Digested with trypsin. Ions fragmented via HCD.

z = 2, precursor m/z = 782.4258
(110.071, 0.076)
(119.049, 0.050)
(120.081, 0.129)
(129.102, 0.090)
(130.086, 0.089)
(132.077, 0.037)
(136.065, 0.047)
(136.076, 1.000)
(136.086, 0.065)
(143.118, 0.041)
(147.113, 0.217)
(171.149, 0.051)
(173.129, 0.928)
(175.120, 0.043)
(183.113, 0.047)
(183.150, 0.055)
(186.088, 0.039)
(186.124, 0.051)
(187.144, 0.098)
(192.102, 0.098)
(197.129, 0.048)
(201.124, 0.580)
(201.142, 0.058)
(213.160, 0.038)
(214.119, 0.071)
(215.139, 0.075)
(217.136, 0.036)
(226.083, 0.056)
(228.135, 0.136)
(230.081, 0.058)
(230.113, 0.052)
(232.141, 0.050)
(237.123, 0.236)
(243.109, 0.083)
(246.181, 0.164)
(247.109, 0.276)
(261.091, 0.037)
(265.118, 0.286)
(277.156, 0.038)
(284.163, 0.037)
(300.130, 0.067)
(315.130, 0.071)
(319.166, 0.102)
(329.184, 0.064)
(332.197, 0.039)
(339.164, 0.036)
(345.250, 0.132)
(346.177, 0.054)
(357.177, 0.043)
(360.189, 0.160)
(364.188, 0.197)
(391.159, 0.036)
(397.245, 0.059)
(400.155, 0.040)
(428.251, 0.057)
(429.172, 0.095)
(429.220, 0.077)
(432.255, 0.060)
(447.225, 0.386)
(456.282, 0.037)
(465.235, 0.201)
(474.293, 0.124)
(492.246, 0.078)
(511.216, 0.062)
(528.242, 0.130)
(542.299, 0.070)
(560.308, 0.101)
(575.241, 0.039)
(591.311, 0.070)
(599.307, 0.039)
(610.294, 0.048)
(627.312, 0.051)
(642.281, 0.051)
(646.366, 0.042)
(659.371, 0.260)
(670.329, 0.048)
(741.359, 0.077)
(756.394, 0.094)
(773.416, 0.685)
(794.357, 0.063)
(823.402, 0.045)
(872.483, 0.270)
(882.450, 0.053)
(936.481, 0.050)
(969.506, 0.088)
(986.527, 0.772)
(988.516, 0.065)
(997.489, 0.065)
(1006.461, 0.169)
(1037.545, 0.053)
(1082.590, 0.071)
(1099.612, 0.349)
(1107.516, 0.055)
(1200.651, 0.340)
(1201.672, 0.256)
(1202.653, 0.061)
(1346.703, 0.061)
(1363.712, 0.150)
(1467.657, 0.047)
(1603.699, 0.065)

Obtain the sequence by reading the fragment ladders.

Neutral mass 1562.837 Da (precursor m/z 782.4258, 2+).

Reading from the C-terminal end, the y series starts at water plus a proton (19.018):
y1 147.113: +128.095 = K
y2 246.181: +99.068 = V
y3 345.250: +99.069 = V
y4 474.293: +129.043 = E
y6 659.371: +185.078 = a gap that could be A + N, or G + Q
y7 773.416: +114.045 = N
y8 872.483: +99.067 = V
y9 986.527: +114.044 = N
y10 1099.612: +113.085 = L/I
y11 1200.651: +101.039 = T
y12 1363.712: +163.061 = Y
Final y -> MH+: 200.13 = a gap that could be L/I + S, or T + V

b ladder as read from the N-terminus, with a proton (1.007) as the base:
b2 201.124: +200.117 = a gap that could be L/I + S, or T + V
b3 364.188: +163.064 = Y
b4 465.235: +101.047 = T

So far the sequence reads [gap 200.117]YTLNVN[gap 185.078]EVVK, with masses in place of the unread parts. I and L are not distinguished.

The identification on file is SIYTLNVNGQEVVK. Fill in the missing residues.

Gap 200.117 -> SI (200.116)
Gap 185.078 -> GQ (185.080)
Its calculated mass is 1562.830 Da, and the precursor gives 1562.837.

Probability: 0.99
Interpreted peaks: 147.11 is y_1; 246.18 is y_2; 345.25 is y_3; 474.29 is y_4; 659.37 is y_6; 773.42 is y_7; 872.48 is y_8; 986.53 is y_9; 1099.61 is y_10; 1200.65 is y_11; 1363.71 is y_12; 201.12 is b_2; 364.19 is b_3; 465.24 is b_4; 129.10 is y_1-H2O; 130.09 is y_1-NH3; 456.28 is y_4-H2O; 756.39 is y_7-NH3; 969.51 is y_9-NH3; 1082.59 is y_10-NH3; 1346.70 is y_12-NH3; 183.11 is b_2-H2O; 346.18 is b_3-H2O; 447.23 is b_4-H2O; 560.31 is b_5-H2O; 173.13 is a_2; 186.09 is int(GQ); 186.12 is int(NV-CO); 187.14 is int(TL-CO); 197.13 is int(TL-H2O); 214.12 is int(NV); 215.14 is int(TL); 228.14 is int(LN); 237.12 is int(YT-CO); 247.11 is int(YT-H2O); 265.12 is int(YT); 277.16 is int(IY); 300.13 is int(NGQ); 315.13 is int(GQE); 329.18 is int(TLN); 339.16 is int(QEV-H2O); 357.18 is int(QEV); 428.25 is int(TLNV); 429.17 is int(NGQE); 492.25 is int(YTLN); 136.08 is Y immonium